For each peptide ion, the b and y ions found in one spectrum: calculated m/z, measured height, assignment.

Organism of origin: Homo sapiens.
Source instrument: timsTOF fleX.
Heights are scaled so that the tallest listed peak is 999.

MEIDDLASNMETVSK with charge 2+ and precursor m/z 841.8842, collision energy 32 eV
m/z 234.145 (624) = y2
m/z 261.090 (350) = b2
m/z 333.213 (430) = y3
m/z 374.174 (235) = b3
m/z 434.261 (255) = y4
m/z 489.201 (410) = b4
m/z 563.304 (235) = y5
m/z 604.228 (999) = b5
m/z 694.344 (275) = y6
m/z 717.312 (470) = b6
m/z 788.349 (609) = b7
m/z 808.387 (375) = y7
m/z 875.382 (245) = b8
m/z 895.419 (584) = y8
m/z 966.456 (979) = y9
m/z 989.424 (270) = b9
m/z 1079.540 (50) = y10
m/z 1120.465 (250) = b10
m/z 1194.567 (90) = y11
m/z 1249.508 (290) = b11
m/z 1309.594 (270) = y12
m/z 1350.555 (120) = b12
m/z 1422.678 (365) = y13
m/z 1449.624 (175) = b13
m/z 1536.656 (235) = b14
m/z 1551.721 (130) = y14

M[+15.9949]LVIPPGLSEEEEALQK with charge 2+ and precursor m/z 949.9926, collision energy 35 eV
m/z 360.195 (128) = b3
m/z 459.293 (115) = y4
m/z 724.406 (999) = b7
m/z 837.490 (410) = b8
m/z 924.522 (269) = b9

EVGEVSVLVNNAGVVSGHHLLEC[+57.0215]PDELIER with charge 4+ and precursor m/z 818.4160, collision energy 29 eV
m/z 229.118 (538) = b2
m/z 304.162 (768) = y2
m/z 415.182 (944) = b4
m/z 436.230 (999) = y7++
m/z 514.251 (329) = b5
m/z 530.330 (296) = y4
m/z 601.283 (779) = b6
m/z 700.351 (252) = b7
m/z 813.435 (340) = b8
m/z 859.420 (220) = y14++
m/z 871.452 (252) = y7
m/z 902.936 (582) = y15++
m/z 912.504 (648) = b9
m/z 952.470 (955) = y16++
m/z 1030.515 (571) = y18++
m/z 1066.034 (812) = y19++
m/z 1123.055 (758) = y20++
m/z 1180.077 (812) = y21++
m/z 1268.648 (582) = b13
m/z 1286.153 (362) = y23++

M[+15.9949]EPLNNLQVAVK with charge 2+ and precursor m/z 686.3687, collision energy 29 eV
m/z 277.085 (856) = b2
m/z 317.218 (622) = y3
m/z 487.222 (999) = b4
m/z 544.345 (367) = y5
m/z 715.308 (622) = b6
m/z 828.392 (520) = b7
m/z 885.515 (673) = y8
m/z 998.599 (816) = y9
m/z 1055.519 (693) = b9
m/z 1095.652 (632) = y10
m/z 1224.695 (489) = y11

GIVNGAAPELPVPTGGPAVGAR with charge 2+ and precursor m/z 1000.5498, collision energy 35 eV
m/z 570.336 (194) = y6
m/z 583.320 (285) = b7
m/z 809.415 (775) = b9
m/z 882.479 (245) = y10
m/z 922.499 (999) = b10
m/z 1078.600 (826) = y12
m/z 1118.620 (194) = b12
m/z 1320.727 (235) = y14
m/z 1417.780 (418) = y15